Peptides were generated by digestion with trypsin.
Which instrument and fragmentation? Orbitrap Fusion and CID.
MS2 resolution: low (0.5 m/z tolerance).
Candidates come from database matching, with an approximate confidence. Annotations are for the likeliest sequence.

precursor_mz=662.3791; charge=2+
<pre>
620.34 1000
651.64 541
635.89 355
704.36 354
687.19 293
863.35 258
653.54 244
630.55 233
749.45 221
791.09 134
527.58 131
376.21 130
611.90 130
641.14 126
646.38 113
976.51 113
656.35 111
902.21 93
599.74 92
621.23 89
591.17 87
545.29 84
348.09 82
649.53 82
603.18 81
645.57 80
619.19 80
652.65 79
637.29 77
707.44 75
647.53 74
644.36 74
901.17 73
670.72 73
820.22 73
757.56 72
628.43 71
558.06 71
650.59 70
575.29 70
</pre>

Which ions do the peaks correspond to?
348.09 (b3) | 376.21 (y1) | 545.29 (y7(2+)) | 575.29 (b5) | 620.34 (y3) | 621.23 (y3 13C) | 653.54 (parent-H2O(2+)) | 687.19 (b6-NH3) | 704.36 (b6) | 749.45 (y4) | 863.35 (y5) | 976.51 (y6)

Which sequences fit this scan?
YAILNEPFK[+229.1629]
Probability correct: 99%
Next best: n/a

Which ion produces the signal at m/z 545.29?
At m/z 545.29 the ion is y7(2+), which denotes the last 7 residues (ILNEPFK), charge 2+.